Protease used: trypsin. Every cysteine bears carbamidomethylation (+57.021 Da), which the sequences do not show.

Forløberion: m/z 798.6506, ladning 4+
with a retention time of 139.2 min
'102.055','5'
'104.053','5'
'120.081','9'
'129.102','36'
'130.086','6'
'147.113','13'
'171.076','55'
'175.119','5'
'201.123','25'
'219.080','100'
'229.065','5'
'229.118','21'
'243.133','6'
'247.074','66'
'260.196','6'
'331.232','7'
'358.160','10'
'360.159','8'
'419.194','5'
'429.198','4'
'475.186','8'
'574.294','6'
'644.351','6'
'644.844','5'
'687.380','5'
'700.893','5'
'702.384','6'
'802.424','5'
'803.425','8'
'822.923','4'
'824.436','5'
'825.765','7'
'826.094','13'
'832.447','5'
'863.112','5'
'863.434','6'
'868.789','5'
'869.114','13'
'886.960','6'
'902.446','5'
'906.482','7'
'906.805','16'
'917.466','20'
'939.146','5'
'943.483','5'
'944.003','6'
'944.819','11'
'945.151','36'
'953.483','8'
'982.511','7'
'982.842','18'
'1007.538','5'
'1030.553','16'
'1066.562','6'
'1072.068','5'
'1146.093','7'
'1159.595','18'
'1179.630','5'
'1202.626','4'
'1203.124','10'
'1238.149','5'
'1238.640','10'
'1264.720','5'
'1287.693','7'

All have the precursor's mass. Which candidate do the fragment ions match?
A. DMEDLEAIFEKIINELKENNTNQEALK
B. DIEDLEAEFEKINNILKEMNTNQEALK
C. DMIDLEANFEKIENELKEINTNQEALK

Select C (DMIDLEANFEKIENELKEINTNQEALK). For the b and y ions, the match counts are 9 for A, 8 for B and 25 for C.

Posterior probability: 99%
Annotation: 147.113 -> y1 +K | 260.196 -> y2 +L | 331.232 -> y3 +A | 702.384 -> y6 +NQE | 803.425 -> y7 +T | 917.466 -> y8 +N | 1030.553 -> y9 +I | 1159.595 -> y10 +E | 1287.693 -> y11 +K | 644.351 -> y11++ | 700.893 -> y12++ +L | 886.960 -> y15++ +ENE | 943.483 -> y16++ +I | 1007.538 -> y17++ +K | 1072.068 -> y18++ +E | 1202.626 -> y20++ +NF | 1238.149 -> y21++ +A | 825.765 -> y21+++ | 868.789 -> y22+++ +E | 906.482 -> y23+++ +L | 944.819 -> y24+++ +D | 982.511 -> y25+++ +I | 247.074 -> b2 +DM | 360.159 -> b3 +I | 475.186 -> b4 +D | 129.102 -> y1-H2O | 130.086 -> y1-NH3 | 229.065 -> b2-H2O | 219.080 -> a2 | 201.123 -> int ID-CO | 229.118 -> int ID | 243.133 -> int LE | 358.160 -> int DLE | 429.198 -> int DLEA | 102.055 -> imm E | 104.053 -> imm M | 120.081 -> imm F | 826.094 -> y21+++ iso1 | 945.151 -> y24+++ iso1 | 982.842 -> y25+++ iso1 | 1203.124 -> y20++ iso1